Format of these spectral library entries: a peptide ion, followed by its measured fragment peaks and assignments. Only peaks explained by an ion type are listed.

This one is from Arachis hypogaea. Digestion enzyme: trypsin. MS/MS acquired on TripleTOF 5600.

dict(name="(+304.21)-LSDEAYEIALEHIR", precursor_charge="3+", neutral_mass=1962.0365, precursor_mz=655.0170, mz_values=[110.072,136.075,158.092,175.119,288.203,305.211,408.233,418.290,425.269,505.320,554.307,572.309,620.344,667.393,721.387,738.415,749.400,820.430,851.519,980.536,983.485,1112.546], intensity_values=[22.6,69.0,11.8,19.9,10.2,30.3,8.6,26.9,22.6,8.6,22.1,9.6,15.1,26.9,12.9,100.0,38.3,39.6,16.7,10.2,21.6,17.7], annotation=["imm H","imm Y","y_1-NH3","y_1","y_2","whole tag","y_3-NH3","b_1","y_3","b_2","y_4","y_9 2+","b_3","y_5","y_6-NH3","y_6","b_4","b_5","y_7","y_8","b_6","b_7"])
Confidence: 99%

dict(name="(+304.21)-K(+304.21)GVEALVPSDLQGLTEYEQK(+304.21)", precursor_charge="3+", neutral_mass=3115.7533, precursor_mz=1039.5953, mz_values=[136.074,305.212,397.242,413.198,451.326,562.348,579.378,603.882,737.506,794.526,802.966,865.592,871.485,893.608,994.646,1000.527,1022.645,1065.681,1093.687,1101.574,1178.764,1206.754,1214.638,1271.668,1305.824,1718.024], intensity_values=[15.4,22.3,10.0,15.4,42.1,17.0,21.0,61.9,22.4,12.5,21.7,9.0,52.2,12.5,15.3,22.2,67.3,29.3,100.0,16.8,27.0,23.9,13.0,22.5,43.4,11.5], annotation=["imm Y","whole tag","int. LVPS","int. PSDL","y_1","y_2-NH3","y_2","b_6 2+","b_1","b_2","b_10 2+","a_3","y_4","b_3","a_4","y_5","b_4","a_5","b_5","y_6","a_6","b_6","y_7","y_8","b_7","b_11"])
Confidence: 99%